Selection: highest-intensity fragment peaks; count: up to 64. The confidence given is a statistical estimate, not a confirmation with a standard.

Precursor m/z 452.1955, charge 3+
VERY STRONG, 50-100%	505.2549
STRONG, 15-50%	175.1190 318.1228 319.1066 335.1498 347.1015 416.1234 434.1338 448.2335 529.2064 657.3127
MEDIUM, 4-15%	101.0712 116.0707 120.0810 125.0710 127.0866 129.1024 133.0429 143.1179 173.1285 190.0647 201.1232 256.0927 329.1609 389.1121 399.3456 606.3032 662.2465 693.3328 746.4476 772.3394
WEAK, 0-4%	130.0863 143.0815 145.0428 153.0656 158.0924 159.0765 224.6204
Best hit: (cam)-C(cam)ESLDSTGLC(cam)R (confidence 0.75)
Observed mass: 1353.565 Da
Annotated peaks: immonium C(cam) = 133.0429, y_1-17 = 158.0924, internal TG = 159.0765, internal SL-28 = 173.1285, y_1 = 175.1190, a_1 = 190.0647, internal SL = 201.1232, y_3^2+ = 224.6204, y_2-17 = 318.1228, a_2 = 319.1066, y_2 = 335.1498, b_2 = 347.1015, b_3-18 = 416.1234, b_3 = 434.1338, y_3 = 448.2335, y_4 = 505.2549, b_4-18 = 529.2064, y_5 = 606.3032, b_5 = 662.2465, y_6 = 693.3328

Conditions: The sample comes from Rattus norvegicus. Sample conditions: method: nanoLC-MS/MS, data-dependent acquisition, label-free. Protease used: trypsin.